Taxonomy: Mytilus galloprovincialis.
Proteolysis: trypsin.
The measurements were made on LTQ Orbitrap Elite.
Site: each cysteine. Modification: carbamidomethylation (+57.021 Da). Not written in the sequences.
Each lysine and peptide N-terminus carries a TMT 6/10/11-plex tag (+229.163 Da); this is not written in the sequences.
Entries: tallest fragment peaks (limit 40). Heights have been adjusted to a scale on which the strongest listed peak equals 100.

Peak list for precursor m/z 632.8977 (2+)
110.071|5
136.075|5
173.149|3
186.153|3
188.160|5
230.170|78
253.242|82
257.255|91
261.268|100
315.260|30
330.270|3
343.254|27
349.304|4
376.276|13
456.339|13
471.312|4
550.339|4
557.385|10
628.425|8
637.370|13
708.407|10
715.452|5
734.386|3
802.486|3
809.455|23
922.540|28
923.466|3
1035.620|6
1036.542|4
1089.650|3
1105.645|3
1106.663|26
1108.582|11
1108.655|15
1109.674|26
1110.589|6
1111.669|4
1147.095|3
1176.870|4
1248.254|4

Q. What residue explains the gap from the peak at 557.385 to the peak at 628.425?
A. The residue matching the gap of 71.040 is alanine (A), residue mass 71.037.

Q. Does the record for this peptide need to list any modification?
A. No modifications to list.

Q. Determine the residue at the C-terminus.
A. Residue: lysine (K).

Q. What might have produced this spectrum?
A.
- IITASSSK	confident, 99%

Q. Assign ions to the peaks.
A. 230.170 is tag ion; 315.260 is a1; 922.540 is y7; 343.254 is b1; 809.455 is y6; 637.370 is y4; 456.339 is b2; 376.276 is y1; 708.407 is y5; 557.385 is b3; 628.425 is b4; 715.452 is b5; 550.339 is y3; 802.486 is b6

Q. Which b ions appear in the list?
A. b1, b2, b3, b4, b5 and b6.

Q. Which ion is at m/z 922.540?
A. The ion observed at m/z 922.540 is y7. It represents the last 7 residues (ITASSSK), charge 1+.

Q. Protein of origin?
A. KN motif and ankyrin repeat domain-containing protein 1 (MGAL_10B043604, A0A8B6BFG0), residues 1188 to 1195.